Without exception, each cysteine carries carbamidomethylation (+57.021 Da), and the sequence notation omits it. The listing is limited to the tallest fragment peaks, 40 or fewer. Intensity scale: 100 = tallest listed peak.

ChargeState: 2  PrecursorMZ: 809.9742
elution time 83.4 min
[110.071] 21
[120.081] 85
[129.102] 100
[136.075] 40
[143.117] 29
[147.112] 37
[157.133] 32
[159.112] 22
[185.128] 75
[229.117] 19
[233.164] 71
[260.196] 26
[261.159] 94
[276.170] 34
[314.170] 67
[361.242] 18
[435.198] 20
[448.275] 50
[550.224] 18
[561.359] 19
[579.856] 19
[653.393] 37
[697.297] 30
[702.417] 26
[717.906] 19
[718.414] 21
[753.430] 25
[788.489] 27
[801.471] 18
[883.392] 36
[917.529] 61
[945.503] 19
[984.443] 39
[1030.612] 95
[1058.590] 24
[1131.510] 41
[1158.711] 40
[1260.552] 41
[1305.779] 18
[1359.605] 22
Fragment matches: 147.112 [y1], 260.196 [y2], 361.242 [y3], 448.275 [y4], 561.359 [y5], 788.489 [y7], 917.529 [y8], 1030.612 [y9], 1158.711 [y10], 579.856 [y10(2+)], 1305.779 [y11], 653.393 [y11(2+)], 717.906 [y12(2+)], 753.430 [y13(2+)], 185.128 [b2], 314.170 [b3], 702.417 [b6], 945.503 [b8], 1058.590 [b9], 129.102 [y1-18], 157.133 [a2], 276.170 [internal FK], 120.081 [imm(F)], 718.414 [y12(2+) 13C]
Possible peptides:
1. LAEFKLENIISTLK - 99%
PTMs: none | Calculated monoisotopic mass: 1617.9342 Da | Precursor mass error: -0.2 ppm | Matched intensity: 64% | Protein: Intermembrane lipid transfer protein VPS13A (VPS13A, Q96RL7) | Precursor neutral mass: 1617.934 Da | Stretches of unproven order: none

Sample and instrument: Taxon: Homo sapiens. Recorded for this sample: extract: whole proteome; method: triplex SILAC (light/medium/heavy), basic reversed-phase fractionation, Q Exactive; silac mix: light lenalidomide 1 uM, medium lenalidomide 10 uM, heavy DMSO; fraction: 06. The digesting enzyme was trypsin. Fragmentation technique: HCD.